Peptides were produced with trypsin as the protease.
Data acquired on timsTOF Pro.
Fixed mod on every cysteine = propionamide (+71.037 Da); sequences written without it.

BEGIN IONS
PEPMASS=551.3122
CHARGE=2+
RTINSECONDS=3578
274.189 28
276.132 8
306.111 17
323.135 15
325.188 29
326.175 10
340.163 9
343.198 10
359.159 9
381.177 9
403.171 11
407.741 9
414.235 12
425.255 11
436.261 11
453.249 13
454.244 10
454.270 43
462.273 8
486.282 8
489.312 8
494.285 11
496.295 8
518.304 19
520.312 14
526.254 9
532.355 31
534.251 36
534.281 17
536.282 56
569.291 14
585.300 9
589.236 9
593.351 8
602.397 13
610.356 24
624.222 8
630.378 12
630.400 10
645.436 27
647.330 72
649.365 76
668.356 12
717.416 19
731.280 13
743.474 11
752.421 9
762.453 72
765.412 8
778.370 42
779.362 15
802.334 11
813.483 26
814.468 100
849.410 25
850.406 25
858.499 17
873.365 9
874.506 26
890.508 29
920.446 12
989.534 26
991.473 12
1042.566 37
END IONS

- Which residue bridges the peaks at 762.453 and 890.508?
  Gap of 128.055 observed, consistent with residue mass 128.059 for glutamine (Q).

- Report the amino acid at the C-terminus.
  Arginine, symbol R.

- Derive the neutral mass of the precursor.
  That works out to 1100.610 Da: (m/z − 1.00728) × 2.

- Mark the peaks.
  {"y2 +VR": 274.189, "y4 +FD": 536.282, "y5 +I": 649.365, "y5²⁺": 325.188, "y6 +L": 762.453, "y7 +Q": 890.508, "y8²⁺ +P": 494.285, "b3 +NPQ": 340.163, "b4 +L": 453.249, "b3-NH3": 323.135, "a4": 425.255}

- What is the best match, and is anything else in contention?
  NPQLIFDVR, secure

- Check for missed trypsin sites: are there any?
  Missed cleavages: none.